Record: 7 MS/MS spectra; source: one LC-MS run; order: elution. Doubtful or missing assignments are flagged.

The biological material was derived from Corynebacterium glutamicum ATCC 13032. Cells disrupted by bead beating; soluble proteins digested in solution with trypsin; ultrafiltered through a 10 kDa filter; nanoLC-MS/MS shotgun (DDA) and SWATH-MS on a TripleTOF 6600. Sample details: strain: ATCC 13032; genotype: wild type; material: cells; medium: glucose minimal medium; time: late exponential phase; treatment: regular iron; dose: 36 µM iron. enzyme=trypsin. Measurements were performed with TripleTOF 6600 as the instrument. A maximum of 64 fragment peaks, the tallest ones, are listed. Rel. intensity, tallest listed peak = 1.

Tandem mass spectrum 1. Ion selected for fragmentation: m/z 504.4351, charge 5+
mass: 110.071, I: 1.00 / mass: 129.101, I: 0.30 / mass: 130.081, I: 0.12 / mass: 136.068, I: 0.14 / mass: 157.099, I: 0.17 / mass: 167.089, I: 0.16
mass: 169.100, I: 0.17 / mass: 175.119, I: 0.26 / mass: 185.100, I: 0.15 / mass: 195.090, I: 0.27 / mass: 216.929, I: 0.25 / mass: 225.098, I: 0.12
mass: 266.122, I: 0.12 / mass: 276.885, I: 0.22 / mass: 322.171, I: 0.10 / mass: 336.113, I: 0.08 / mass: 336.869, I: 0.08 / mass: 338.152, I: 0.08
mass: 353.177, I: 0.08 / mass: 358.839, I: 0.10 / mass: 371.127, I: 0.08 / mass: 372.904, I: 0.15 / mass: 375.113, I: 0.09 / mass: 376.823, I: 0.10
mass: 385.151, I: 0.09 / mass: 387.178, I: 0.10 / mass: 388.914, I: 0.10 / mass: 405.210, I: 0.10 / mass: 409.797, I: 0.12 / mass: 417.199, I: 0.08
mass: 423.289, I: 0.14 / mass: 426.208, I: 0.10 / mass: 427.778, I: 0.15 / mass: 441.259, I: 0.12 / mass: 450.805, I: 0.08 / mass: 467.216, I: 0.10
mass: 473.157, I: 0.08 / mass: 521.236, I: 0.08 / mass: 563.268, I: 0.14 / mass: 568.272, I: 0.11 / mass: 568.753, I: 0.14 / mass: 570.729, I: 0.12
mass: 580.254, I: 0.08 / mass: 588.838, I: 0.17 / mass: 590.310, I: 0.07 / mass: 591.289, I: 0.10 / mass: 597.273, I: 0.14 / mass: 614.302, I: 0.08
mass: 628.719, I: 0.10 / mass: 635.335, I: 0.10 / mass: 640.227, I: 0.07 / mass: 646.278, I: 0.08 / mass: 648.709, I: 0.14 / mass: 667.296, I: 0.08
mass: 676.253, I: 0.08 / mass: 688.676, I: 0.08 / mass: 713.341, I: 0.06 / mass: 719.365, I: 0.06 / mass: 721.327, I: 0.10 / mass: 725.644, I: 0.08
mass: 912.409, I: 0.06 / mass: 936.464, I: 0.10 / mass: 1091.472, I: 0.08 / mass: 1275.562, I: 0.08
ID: HGATSHKNEEPSHESPSSSPTTTL
Confidence: 90%
Alternatives: none found
Modifications: none
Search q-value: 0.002
Measured neutral mass: 2517.139 Da
Peak labels: H immonium = 110.071; b(2) = 195.090; a(2) = 167.089; b(3) = 266.122; b(12) = 1275.562; b(8)²⁺ = 417.199; b(10) = 1091.472; b(7) = 719.365

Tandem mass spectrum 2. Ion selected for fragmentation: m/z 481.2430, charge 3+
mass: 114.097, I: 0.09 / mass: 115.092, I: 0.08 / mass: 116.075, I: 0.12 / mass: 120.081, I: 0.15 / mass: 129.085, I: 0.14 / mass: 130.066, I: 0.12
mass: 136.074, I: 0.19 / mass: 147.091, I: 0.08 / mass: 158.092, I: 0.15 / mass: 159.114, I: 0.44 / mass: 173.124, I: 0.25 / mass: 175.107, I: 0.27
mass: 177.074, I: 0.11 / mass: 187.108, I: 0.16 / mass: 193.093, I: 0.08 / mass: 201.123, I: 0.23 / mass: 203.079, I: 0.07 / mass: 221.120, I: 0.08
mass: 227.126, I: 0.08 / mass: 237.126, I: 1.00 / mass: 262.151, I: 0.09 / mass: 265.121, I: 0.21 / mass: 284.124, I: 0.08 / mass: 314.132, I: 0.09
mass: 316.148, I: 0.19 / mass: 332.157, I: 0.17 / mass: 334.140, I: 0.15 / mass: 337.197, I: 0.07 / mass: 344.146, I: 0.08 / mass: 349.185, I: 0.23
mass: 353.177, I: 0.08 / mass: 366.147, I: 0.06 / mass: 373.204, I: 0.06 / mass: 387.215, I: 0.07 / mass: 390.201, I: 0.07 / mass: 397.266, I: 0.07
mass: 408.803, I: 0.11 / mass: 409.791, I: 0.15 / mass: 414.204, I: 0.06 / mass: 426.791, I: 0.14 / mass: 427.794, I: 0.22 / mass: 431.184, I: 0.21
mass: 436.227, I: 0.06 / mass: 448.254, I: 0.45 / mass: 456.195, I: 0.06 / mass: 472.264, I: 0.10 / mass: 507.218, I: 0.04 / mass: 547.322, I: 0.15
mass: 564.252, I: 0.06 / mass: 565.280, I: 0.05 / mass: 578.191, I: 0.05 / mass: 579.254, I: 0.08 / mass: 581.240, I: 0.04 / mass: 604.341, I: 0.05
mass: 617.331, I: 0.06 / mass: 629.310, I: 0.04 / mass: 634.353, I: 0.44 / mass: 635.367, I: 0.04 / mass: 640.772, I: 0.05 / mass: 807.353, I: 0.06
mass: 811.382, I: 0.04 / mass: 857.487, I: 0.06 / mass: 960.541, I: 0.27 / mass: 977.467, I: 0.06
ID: TYSLDDISVVSSR
Confidence: 99%
Alternatives: none found
Modifications: none
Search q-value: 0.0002
Measured neutral mass: 1440.707 Da
Peak labels: a(2) = 237.126; y(4) = 448.254; y(6) = 634.353; y(3) = 349.185; b(2) = 265.121; Y immonium = 136.074; y(3)-NH3 = 332.157; y(1)-NH3 = 158.092; y(5) = 547.322; b(3)-H2O = 334.140; y(2) = 262.151; int LDD = 344.146; y(6)-NH3 = 617.331

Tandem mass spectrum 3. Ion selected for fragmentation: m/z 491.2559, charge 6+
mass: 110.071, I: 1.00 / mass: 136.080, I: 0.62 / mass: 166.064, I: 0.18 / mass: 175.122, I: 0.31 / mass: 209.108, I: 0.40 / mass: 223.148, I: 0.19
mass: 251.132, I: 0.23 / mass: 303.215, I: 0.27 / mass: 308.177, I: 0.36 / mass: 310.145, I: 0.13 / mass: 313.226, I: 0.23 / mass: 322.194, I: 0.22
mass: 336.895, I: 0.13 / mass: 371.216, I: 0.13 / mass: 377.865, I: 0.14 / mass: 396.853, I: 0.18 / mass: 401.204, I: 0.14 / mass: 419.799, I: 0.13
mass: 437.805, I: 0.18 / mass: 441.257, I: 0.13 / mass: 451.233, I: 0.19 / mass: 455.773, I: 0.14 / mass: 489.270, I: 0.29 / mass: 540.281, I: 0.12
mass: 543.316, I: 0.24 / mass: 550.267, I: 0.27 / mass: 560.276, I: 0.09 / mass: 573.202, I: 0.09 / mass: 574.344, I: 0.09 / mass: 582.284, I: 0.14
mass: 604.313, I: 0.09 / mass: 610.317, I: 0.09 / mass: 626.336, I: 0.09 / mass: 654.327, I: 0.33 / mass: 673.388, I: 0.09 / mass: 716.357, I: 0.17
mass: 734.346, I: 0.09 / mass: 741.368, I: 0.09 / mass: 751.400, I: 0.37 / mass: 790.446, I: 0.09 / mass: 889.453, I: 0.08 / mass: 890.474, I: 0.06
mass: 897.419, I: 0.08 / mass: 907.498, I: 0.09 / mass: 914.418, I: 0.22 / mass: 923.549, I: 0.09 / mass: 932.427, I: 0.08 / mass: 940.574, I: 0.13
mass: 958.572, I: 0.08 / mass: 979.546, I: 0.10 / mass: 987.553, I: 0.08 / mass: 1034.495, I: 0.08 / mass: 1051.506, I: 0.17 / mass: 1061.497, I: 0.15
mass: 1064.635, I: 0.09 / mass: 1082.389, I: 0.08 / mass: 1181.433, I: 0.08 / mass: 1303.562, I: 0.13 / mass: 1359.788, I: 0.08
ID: VAHIEYDPNRTANIALLHYFDGEKR
Confidence: 90%
Alternatives: none found
Modifications: none
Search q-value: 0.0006
Measured neutral mass: 2941.492 Da
Peak labels: H immonium = 110.071; Y immonium = 136.080; b(3) = 308.177; y(1) = 175.122; y(4) = 489.270; y(2) = 303.215; y(6)³⁺ = 251.132; int AHI = 322.194; int AHIE = 451.233; y(8) = 1051.506; y(5) = 604.313; y(6)-NH3 = 734.346; b(13)²⁺ = 741.368; y(7)-NH3 = 897.419; y(8)-NH3 = 1034.495

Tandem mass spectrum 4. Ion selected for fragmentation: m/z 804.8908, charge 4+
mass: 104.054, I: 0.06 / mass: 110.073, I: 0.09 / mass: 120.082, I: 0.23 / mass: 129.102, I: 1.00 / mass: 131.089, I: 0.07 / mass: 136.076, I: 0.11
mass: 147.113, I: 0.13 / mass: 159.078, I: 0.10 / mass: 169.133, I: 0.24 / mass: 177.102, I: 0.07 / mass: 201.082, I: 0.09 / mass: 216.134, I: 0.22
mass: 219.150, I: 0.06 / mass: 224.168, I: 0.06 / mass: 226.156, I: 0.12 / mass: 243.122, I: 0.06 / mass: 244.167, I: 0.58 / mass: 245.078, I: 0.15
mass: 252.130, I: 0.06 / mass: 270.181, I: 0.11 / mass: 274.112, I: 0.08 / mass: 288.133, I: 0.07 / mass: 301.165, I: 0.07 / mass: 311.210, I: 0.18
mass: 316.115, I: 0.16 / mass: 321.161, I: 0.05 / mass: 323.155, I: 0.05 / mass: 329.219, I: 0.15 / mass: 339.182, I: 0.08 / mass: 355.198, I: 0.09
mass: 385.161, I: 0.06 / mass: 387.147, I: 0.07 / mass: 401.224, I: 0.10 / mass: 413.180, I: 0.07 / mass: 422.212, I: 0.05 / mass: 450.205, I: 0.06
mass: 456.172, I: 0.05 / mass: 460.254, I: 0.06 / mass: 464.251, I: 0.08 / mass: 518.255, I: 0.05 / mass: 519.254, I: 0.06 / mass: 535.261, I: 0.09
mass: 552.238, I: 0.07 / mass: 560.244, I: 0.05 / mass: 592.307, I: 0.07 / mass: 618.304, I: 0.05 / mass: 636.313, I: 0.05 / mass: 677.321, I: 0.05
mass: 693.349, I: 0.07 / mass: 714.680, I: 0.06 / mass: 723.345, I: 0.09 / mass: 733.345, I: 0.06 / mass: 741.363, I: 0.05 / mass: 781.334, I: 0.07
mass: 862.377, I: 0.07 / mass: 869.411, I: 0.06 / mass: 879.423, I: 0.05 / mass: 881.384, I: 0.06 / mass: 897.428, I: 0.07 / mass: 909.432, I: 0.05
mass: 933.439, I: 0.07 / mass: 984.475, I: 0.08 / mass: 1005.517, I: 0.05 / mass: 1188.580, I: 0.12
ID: SKLMSADEAAQFVNHGDKVGFSGFTGAGYPK
Confidence: 90%
Alternatives: none found
Modifications: none
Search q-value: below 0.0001
Measured neutral mass: 3215.534 Da
Peak labels: y(1)-H2O = 129.102; y(2) = 244.167; F immonium = 120.082; b(2) = 216.134; b(3)-H2O = 311.210; int ADE = 316.115; b(3) = 329.219; y(1) = 147.113; y(12) = 1188.580; y(2)-H2O = 226.156; Y immonium = 136.076; H immonium = 110.073; y(10) = 984.475; y(4) = 464.251; y(7) = 693.349; y(6) = 592.307; b(9) = 933.439; M immonium = 104.054; b(4) = 460.254; b(7) = 733.345; y(9)-H2O = 879.423; y(5)-NH3 = 518.255

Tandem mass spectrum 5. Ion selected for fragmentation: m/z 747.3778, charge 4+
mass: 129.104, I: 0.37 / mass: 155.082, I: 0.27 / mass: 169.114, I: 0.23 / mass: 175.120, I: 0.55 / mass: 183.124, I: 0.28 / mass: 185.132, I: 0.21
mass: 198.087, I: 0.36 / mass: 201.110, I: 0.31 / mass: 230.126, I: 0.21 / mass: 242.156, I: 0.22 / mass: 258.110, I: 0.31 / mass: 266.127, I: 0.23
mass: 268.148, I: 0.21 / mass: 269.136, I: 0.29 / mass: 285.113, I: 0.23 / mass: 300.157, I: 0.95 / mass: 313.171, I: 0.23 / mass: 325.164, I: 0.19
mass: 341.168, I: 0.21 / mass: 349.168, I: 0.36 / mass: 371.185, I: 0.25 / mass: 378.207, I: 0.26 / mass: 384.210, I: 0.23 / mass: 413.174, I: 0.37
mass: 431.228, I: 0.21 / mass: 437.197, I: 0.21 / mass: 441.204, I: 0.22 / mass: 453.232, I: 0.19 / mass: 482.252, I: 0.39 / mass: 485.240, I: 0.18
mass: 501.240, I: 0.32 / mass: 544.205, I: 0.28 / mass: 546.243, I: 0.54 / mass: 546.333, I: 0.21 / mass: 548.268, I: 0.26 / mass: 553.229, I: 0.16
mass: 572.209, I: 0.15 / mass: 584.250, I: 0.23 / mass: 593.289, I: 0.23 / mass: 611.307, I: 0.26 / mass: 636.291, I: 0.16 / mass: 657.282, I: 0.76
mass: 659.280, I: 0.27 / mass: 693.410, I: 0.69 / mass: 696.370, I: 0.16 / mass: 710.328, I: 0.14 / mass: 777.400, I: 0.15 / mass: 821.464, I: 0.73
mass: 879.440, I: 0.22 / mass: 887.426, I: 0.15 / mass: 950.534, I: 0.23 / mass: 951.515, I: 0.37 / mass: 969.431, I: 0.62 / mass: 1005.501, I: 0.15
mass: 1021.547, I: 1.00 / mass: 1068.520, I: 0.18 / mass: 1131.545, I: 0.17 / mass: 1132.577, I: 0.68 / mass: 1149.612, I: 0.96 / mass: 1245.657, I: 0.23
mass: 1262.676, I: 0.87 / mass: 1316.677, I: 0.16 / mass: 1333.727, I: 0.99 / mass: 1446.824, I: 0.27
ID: IMM[+15.9949]HQPSAGVGGTAADIAIQAEQFAATKR
Confidence: 50%
Alternatives: IM[+15.9949]MHQPSAGVGGTAADIAIQAEQFAATKR 40%
Measured neutral mass: 2985.482 Da
Peak labels for the leading candidate: y(9) = 1021.547; y(12) = 1333.727; y(10) = 1149.612; int ADI = 300.157; y(11) = 1262.676; b(5) = 657.282; y(7) = 821.464; y(6) = 693.410; y(10)-NH3 = 1132.577; b(9) = 969.431; y(1) = 175.120; int EQ = 258.110; int MM[+15.9949]HQ = 544.205; y(13) = 1446.824; y(11)-NH3 = 1245.657; b(5)-CH4SO = 593.289; int HQ = 266.127; y(5) = 546.333; y(12)-NH3 = 1316.677; y(24)³⁺ = 777.400

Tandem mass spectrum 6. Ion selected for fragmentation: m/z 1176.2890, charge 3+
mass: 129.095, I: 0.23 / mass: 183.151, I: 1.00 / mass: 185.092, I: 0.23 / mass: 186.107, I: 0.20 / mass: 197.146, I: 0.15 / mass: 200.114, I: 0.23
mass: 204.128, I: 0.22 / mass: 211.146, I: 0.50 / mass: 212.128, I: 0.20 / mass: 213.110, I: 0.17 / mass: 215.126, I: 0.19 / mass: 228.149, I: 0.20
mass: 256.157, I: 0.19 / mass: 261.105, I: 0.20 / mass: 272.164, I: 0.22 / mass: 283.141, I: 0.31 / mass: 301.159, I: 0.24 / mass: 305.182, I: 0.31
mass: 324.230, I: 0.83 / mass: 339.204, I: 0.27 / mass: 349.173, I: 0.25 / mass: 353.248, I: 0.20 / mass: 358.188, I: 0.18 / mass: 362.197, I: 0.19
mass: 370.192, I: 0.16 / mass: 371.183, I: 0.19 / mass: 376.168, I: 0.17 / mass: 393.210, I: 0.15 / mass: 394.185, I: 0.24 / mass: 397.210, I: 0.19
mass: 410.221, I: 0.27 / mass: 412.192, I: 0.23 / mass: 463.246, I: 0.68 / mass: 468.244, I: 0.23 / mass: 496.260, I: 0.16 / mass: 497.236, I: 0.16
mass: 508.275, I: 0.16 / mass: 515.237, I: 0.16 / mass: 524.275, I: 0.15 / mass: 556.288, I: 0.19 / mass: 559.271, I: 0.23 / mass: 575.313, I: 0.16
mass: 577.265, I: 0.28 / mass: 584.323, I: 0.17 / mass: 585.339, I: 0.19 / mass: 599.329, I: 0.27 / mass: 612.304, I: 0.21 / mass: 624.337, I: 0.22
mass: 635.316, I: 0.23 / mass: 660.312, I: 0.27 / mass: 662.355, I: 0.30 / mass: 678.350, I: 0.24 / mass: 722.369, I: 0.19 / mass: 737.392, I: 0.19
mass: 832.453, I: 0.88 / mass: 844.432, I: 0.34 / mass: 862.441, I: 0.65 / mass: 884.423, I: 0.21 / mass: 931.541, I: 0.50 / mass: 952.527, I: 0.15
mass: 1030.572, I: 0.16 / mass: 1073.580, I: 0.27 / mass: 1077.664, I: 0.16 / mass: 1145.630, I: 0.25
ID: KVGYETPSPIQAQTIPILMEGQDVVGLAQTGTGK
Confidence: 90%
Alternatives: none found
Modifications: none
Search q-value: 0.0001
Measured neutral mass: 3525.845 Da
Peak labels: y(9) = 832.453; int IPI = 324.230; y(5) = 463.246; b(8) = 862.441; b(2)-NH3 = 211.146; b(8)-H2O = 844.432; y(3) = 305.182; y(7) = 662.355; int PIQ = 339.204; y(12) = 1145.630; b(6) = 678.350; y(4) = 362.197; y(11) = 1030.572

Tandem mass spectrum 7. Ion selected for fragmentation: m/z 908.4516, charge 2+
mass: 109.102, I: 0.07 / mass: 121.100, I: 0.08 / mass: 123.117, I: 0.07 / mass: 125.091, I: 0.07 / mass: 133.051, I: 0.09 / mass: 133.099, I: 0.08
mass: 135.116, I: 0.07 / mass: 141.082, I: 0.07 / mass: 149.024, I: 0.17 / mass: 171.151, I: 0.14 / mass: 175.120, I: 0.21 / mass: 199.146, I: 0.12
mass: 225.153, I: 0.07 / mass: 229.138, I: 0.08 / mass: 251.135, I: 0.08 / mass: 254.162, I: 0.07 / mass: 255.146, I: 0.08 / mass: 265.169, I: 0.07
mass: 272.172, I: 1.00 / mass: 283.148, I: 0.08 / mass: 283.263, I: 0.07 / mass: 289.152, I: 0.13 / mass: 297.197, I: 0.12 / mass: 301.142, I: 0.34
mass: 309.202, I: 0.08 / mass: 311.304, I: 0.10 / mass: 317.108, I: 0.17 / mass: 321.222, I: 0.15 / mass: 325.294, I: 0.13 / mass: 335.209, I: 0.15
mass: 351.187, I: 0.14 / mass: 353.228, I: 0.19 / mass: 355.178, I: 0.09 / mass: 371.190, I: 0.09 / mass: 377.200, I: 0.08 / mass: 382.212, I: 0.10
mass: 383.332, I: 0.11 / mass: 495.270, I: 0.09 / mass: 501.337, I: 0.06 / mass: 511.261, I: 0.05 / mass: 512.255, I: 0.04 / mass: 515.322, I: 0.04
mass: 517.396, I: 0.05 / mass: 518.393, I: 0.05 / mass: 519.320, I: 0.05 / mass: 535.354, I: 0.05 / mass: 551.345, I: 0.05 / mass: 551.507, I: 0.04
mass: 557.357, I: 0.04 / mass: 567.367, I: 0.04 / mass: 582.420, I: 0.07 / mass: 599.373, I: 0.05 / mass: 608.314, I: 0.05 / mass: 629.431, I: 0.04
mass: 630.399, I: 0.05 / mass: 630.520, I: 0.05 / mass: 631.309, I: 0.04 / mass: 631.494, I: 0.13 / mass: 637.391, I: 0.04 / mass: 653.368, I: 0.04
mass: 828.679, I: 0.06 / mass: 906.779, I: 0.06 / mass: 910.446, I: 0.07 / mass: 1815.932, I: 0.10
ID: VVASAAANAENNFGLDPR
Confidence: 60%
Alternatives: none found
Measured neutral mass: 1814.889 Da
Peak labels: y(2) = 272.172; y(1) = 175.120; a(2) = 171.151; b(2) = 199.146; y(2)-NH3 = 255.146; y(2)-H2O = 254.162